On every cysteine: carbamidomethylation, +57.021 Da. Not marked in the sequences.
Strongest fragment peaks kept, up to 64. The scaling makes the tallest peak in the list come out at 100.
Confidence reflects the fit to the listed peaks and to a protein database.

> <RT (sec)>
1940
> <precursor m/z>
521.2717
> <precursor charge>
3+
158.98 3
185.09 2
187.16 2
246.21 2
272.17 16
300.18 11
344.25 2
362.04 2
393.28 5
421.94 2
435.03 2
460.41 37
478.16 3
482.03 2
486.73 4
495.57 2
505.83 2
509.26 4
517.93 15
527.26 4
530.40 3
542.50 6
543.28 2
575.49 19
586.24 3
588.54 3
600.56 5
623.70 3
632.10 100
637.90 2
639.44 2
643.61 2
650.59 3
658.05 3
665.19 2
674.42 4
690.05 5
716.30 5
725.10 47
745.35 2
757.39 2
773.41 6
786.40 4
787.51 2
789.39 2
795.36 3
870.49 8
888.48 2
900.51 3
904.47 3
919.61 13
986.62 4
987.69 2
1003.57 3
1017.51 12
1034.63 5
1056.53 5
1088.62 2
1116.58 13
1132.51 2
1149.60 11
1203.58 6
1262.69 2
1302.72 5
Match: IWIDDPSRADFVK
Confidence in the match: almost certain, 99%
Formula: C72H108N18O21 | Calculated monoisotopic mass: 1560.7936 Da | Precursor mass error: -0.2 ppm | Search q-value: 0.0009 | Order not fixed by the main ion series: P6-D10, V12-K13
Peak labels: y(2) (246.21) | a(2) (272.17) | b(2) (300.18) | y(3) (393.28) | y(8)++ (460.41) | y(9)++ (517.93) | y(10)++ (575.49) | y(11)++ (632.10) | y(12)++ (725.10) | y(8) (919.61) | y(9)-NH3 (1017.51) | y(9) (1034.63) | y(10) (1149.60) | y(11) (1262.69)

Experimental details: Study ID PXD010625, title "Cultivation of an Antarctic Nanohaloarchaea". Experimental condition: run type: fraction series; organism: Candidatus Nanohaloarchaeum antarcticus with Halorubrum lacusprofundi (enrichment co-culture); material: cells (whole cell protein extract); extract: SDS-PAGE gel slice, in-gel trypsin digest; fraction: gel slice below 52 kDa. Proteins were digested with trypsin. Data were collected on Orbitrap Fusion Lumos. Low-resolution MS/MS; allow 0.5 m/z on fragment masses.